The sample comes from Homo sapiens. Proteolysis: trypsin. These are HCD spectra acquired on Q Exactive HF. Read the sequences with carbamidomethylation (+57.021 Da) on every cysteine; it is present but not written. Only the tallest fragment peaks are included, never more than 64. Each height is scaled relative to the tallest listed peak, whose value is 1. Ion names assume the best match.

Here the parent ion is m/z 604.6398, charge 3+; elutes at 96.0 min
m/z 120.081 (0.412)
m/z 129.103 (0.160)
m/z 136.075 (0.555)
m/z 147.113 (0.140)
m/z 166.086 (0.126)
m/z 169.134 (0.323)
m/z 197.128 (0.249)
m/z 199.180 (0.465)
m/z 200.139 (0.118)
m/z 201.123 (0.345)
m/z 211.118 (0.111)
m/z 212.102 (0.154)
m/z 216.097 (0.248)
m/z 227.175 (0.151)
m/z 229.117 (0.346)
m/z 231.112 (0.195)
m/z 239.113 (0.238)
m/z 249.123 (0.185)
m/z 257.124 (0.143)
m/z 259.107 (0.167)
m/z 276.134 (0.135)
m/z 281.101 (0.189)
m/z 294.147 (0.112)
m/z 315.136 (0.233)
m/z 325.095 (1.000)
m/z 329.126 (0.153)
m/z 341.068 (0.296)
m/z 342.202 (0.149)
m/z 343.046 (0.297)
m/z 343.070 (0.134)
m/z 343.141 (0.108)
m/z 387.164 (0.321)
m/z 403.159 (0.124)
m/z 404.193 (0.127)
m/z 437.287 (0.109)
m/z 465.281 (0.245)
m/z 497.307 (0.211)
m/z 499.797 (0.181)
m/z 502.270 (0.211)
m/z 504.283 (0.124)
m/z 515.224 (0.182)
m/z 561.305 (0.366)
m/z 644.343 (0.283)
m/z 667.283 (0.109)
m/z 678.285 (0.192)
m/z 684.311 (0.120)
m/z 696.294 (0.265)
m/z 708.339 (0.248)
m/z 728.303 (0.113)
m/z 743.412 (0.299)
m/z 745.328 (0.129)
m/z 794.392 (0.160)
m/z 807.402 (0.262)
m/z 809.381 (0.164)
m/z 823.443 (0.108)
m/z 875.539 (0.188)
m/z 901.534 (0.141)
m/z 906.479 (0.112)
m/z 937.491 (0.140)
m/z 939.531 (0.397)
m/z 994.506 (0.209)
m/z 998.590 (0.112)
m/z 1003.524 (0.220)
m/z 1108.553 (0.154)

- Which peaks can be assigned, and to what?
  147.113 y1
294.147 y2
504.283 y4
561.305 y5
708.339 y6
807.402 y7
906.479 y8
1003.524 y9
502.270 y9²⁺
696.294 b5
809.381 b6
129.103 y1-H2O
497.307 y5-CH4SO
644.343 y6-CH4SO
743.412 y7-CH4SO
939.531 y9-CH4SO
259.107 b2-H2O
387.164 b3-H2O
515.224 b4-H2O
678.285 b5-H2O
249.123 a2
404.193 internal-FQQ
120.081 F immonium
136.075 Y immonium

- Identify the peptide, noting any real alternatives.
  EFQQYLPVVM(ox)GPLM(ox)K
Probability: 0.99

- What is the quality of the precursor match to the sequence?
  -1.2 ppm, based on a calculated m/z of 604.6405.

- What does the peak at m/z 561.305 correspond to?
  m/z: 561.305 | Ion: y5 | Description: the last 5 residues (GPLMK), charge 1+